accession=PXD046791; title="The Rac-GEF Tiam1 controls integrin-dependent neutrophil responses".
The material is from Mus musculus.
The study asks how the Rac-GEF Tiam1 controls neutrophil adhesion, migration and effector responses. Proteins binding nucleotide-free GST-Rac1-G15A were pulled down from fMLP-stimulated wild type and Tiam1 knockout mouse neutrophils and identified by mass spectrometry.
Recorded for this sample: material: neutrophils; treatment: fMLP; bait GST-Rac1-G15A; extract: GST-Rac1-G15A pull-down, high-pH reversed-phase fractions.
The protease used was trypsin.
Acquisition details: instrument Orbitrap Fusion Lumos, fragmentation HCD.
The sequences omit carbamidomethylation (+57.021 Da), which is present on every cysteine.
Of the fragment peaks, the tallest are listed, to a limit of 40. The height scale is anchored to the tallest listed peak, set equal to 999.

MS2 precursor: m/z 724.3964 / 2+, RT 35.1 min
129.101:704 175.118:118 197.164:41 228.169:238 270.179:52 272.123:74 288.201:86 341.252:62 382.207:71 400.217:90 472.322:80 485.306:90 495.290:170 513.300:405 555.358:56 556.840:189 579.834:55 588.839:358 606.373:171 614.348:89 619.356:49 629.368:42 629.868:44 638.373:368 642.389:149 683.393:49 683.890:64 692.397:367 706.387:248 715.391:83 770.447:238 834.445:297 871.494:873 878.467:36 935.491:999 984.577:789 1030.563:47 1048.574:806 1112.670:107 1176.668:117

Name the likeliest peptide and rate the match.
GDVKLTQSM(ox)AIIR
How sure: 99%

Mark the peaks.
935.491  y8
871.494  y8-CH4SO
1048.574  y9
984.577  y9-CH4SO
513.300  b5
638.373  y11++
692.397  precursor-CH4SO++
588.839  y10++
834.445  y7
706.387  y6
770.447  y7-CH4SO
228.169  internal VK
556.840  y10-CH4SO++
606.373  y11-CH4SO++
495.290  b5-H2O
642.389  y6-CH4SO
175.118  y1
1176.668  y10
1112.670  y10-CH4SO
485.306  a5
400.217  b4
614.348  b6
288.201  y2
715.391  precursor-H2O++
472.322  y4
272.123  b3
382.207  b4-H2O
341.252  internal VKL
555.358  y5-CH4SO
579.834  y10-H2O++
619.356  y5
1030.563  y9-H2O
629.868  y11-H2O++ 13C
629.368  y11-H2O++